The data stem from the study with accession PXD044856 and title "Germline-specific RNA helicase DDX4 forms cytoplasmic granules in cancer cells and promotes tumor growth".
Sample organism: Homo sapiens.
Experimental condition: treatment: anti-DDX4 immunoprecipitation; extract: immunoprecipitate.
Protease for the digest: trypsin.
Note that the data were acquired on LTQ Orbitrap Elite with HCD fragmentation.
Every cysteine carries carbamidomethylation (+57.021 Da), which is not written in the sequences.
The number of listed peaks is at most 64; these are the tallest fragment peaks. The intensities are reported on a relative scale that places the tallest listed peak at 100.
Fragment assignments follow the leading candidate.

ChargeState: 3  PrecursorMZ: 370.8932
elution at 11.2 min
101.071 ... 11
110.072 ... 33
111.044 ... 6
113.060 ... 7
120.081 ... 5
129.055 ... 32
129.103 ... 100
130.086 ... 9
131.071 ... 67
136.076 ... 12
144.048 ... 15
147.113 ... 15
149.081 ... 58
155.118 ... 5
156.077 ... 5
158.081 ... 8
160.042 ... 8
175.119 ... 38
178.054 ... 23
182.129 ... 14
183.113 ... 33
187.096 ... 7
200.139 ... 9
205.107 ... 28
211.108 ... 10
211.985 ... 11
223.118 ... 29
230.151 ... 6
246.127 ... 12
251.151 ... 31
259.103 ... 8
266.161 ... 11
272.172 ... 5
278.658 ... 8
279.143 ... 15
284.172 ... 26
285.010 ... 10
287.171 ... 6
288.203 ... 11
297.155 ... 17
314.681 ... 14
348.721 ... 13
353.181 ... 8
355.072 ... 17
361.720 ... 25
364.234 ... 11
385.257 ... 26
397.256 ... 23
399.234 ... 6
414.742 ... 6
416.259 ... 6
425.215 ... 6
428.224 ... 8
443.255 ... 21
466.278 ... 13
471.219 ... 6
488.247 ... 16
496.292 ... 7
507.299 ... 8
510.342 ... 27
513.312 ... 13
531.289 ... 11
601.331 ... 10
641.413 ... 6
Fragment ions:
- 110.072: imm H
- 129.103: y1-H2O
- 130.086: y1-NH3
- 147.113: y1
- 230.151: b2
- 266.161: y2-H2O
- 284.172: y2
- 397.256: y3
- 471.219: b5-NH3
- 488.247: b5
- 510.342: y4
- 601.331: b6
First choice: TKSGNILLHK
Conf.: 99%
Chemical formula: C49H87N15O14
Theoretical neutral mass: 1109.6557 Da
Source protein: ATP-dependent RNA helicase DHX30 (DHX30, Q7L2E3)
Taxon: Homo sapiens
Order not shown by the fragments: T1-K2, S3-N5